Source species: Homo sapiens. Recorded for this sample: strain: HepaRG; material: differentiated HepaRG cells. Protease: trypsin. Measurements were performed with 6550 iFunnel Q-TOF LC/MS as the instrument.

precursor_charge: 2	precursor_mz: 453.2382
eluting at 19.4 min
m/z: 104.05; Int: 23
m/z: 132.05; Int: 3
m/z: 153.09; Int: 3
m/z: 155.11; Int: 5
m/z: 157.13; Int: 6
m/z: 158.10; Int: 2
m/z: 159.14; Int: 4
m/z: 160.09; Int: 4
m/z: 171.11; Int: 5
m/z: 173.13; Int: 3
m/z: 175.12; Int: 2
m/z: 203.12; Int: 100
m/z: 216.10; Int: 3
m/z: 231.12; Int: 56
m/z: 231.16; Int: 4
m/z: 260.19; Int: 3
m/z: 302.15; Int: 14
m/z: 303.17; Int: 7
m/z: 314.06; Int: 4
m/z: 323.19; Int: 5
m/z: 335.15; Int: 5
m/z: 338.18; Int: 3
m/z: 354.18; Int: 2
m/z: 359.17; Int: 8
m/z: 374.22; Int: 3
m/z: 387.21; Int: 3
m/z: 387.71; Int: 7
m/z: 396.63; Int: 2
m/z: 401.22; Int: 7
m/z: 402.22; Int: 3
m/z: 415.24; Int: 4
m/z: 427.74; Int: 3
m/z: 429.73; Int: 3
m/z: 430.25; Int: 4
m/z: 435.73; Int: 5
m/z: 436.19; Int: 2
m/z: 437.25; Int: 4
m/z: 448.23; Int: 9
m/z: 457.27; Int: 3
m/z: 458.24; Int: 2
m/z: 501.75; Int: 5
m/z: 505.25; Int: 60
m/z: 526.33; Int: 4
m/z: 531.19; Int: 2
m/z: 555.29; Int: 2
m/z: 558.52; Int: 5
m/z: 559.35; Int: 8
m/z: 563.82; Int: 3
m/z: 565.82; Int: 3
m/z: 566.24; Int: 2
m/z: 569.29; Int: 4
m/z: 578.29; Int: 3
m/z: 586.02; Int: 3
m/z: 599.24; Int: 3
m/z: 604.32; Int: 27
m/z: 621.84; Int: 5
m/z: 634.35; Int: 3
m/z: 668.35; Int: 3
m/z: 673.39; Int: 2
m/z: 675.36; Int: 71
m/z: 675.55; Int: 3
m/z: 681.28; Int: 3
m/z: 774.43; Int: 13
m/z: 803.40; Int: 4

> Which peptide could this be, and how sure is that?
MVPFQQR [strong]

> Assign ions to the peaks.
175.12 = y1 | 303.17 = y2 | 578.29 = y4 | 675.36 = y5 | 338.18 = y5^2 | 774.43 = y6 | 387.71 = y6^2 | 231.12 = b2 | 203.12 = a2 | 104.05 = immonium M